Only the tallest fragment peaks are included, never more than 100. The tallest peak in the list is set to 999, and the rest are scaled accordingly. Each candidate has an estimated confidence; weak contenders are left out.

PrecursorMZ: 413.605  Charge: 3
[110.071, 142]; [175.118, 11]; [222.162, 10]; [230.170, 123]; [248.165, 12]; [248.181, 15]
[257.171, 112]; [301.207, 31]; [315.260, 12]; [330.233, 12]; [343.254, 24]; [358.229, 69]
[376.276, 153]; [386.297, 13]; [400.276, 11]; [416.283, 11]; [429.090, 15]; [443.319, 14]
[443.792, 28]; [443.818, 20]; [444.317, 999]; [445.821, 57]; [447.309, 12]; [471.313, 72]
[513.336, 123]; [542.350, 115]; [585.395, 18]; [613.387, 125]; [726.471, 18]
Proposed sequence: [+229.1629]-QIAAIHK[+229.1629]
Confidence: almost certain, 99%
PTMs: a TMT 6/10/11-plex tag on the N-terminus and a TMT 6/10/11-plex tag on K7 | Formula: C51[13C]8H101N13[15N]2O13 | Calculated mass: 1237.7912 Da
Annotation: 376.276 = y1, 513.336 = y2, 257.171 = y2(2+), 358.229 = b1, 471.313 = b2, 542.350 = b3, 613.387 = b4, 726.471 = b5, 330.233 = a1, 443.319 = a2, 585.395 = a4, 110.071 = immonium H, 230.170 = whole tag

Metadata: Taxon: Rattus norvegicus. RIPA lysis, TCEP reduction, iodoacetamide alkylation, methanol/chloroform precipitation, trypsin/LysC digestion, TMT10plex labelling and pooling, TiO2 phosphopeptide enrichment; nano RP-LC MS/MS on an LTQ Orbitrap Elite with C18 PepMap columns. Recorded for this sample: strain: INS-1E; material: cell lysate; medium: Krebs-Ringer bicarbonate HEPES buffer; multiplexed conditions: high glucose 16.7 mM and low glucose 2.5 mM at 5, 30 and 60 min. Proteolytic enzyme: trypsin. The peptides were measured on LTQ Orbitrap Elite.